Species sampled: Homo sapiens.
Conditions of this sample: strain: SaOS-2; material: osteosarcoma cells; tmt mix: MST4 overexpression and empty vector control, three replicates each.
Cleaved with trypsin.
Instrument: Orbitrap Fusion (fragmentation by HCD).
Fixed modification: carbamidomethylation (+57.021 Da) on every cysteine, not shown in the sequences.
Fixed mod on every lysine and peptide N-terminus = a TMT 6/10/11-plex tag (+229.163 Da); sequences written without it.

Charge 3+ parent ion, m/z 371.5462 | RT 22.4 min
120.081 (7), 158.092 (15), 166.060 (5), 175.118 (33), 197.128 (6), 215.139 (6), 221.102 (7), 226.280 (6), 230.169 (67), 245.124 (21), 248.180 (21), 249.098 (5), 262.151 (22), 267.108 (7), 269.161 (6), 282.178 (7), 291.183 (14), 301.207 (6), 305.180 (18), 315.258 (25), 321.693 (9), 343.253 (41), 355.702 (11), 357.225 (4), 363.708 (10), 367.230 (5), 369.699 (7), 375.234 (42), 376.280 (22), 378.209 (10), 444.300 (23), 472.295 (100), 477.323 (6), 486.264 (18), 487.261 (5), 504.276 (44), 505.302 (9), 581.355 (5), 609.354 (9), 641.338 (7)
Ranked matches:
* IEHELSR	very high
Modifications: only the fixed ones
Precursor mass error: -1.9 ppm
Share of listed intensity explained: 74%
Bond coverage: 6 of 6
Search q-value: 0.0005
Protein match: Probable JmjC domain-containing histone demethylation protein 2C (JMJD1C, Q15652)
Stretches of unproven order: none
Marked peaks:
120.081 7 ?
158.092 15 y1-NH3
166.060 5 ?
175.118 33 y1
197.128 6 ?
215.139 6 ?
221.102 7 ?
226.280 6 ?
230.169 67 whole tag
245.124 21 y2-NH3
248.180 21 ?
249.098 5 int(EH-H2O)
262.151 22 y2
267.108 7 int(EH)
269.161 6 ?
282.178 7 ?
291.183 14 ?
301.207 6 ?
305.180 18 b3++
315.258 25 a1
321.693 9 ?
343.253 41 b1
355.702 11 ?
357.225 4 y3-H2O
363.708 10 ?
367.230 5 ?
369.699 7 b4++
375.234 42 y3
376.280 22 ?
378.209 10 ?
444.300 23 a2
472.295 100 b2
477.323 6 ?
486.264 18 y4-H2O
487.261 5 ?
504.276 44 y4
505.302 9 ?
581.355 5 a3
609.354 9 b3
641.338 7 y5